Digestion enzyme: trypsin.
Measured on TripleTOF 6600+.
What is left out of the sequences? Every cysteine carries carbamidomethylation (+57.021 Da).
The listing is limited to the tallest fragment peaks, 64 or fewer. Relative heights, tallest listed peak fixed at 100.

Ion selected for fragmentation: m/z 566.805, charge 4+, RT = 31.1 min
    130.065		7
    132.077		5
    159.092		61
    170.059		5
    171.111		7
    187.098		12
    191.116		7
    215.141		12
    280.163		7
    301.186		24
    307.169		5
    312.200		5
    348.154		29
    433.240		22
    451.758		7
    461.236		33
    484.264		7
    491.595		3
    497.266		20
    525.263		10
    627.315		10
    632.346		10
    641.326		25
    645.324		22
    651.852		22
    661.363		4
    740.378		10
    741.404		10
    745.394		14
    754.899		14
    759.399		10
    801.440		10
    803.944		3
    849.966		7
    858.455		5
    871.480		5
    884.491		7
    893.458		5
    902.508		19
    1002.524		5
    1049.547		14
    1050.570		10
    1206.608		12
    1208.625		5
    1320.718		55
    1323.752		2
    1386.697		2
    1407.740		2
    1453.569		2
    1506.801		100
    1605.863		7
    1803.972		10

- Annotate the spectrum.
  301.186 = y3, 215.141 = y4²⁺, 801.440 = y7, 902.508 = y8, 451.758 = y8²⁺, 1049.547 = y9, 632.346 = y11²⁺, 1320.718 = y12, 1506.801 = y13, 1605.863 = y14, 1803.972 = y16, 348.154 = b3, 461.236 = b4, 884.491 = y8-H2O, 651.852 = y12-H2O²⁺, 745.394 = y13-NH3²⁺, 1050.570 = y19-NH3²⁺, 641.326 = b6-H2O, 191.116 = a2, 433.240 = a4, 159.092 = W immonium

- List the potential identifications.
  FAEIPTVWGTLFTDEKKPGK 0.99

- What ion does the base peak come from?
  Ion y13 is the peak at m/z 1506.801: the last 13 residues (WGTLFTDEKKPGK), charge 1+.

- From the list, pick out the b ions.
  b3 and b4.

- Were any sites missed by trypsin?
  Cleavage was missed after K16, for a total of 1.